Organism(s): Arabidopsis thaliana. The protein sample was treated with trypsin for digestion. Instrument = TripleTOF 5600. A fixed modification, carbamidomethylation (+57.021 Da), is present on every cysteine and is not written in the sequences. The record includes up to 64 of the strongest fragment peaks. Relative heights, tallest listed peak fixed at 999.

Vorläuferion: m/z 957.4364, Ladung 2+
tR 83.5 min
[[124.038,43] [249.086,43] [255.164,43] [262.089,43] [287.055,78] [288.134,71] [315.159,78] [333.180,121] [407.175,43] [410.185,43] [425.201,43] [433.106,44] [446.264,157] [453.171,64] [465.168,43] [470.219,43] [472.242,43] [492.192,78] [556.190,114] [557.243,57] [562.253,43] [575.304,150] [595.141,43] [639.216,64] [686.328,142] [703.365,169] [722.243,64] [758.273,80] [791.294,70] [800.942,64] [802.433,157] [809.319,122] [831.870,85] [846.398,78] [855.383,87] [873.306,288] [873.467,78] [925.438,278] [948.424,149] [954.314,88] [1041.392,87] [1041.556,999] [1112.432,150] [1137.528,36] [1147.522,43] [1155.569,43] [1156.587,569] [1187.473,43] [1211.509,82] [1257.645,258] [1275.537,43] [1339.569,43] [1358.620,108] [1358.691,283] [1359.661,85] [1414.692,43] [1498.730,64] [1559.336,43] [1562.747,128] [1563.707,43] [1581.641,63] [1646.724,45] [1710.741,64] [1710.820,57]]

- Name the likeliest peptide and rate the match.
  GM[+15.9949]FGM[+15.9949]TTDPAAVQELEGK 0.99

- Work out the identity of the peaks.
  y10 1041.556, y11 1156.587, b8 873.306, y13 1358.691, p-CH4SO^2+ 925.438, y12 1257.645, y6 703.365, y4 446.264, y7 802.433, y5 575.304, b11 1112.432, p-H2O^2+ 948.424, y6-NH3 686.328, y15 1562.747, b8-CH4SO 809.319, y3 333.180, b5 556.190, b10 1041.392, b12 1211.509, b7 758.273, b5-CH4SO 492.192, y16-H2O^2+ 846.398, y8 873.467, b3-CH4SO 288.134, b16 1710.741, b6-H2O 639.216, int(M[+15.9949]TTD) 465.168, b13 1339.569, b15-H2O 1563.707

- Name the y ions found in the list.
  y3, y4, y5, y6, y7, y8, y10, y11, y12, y13 and y15.

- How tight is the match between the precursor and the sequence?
  From the calculated m/z, 957.4346, an error of +1.9 ppm follows.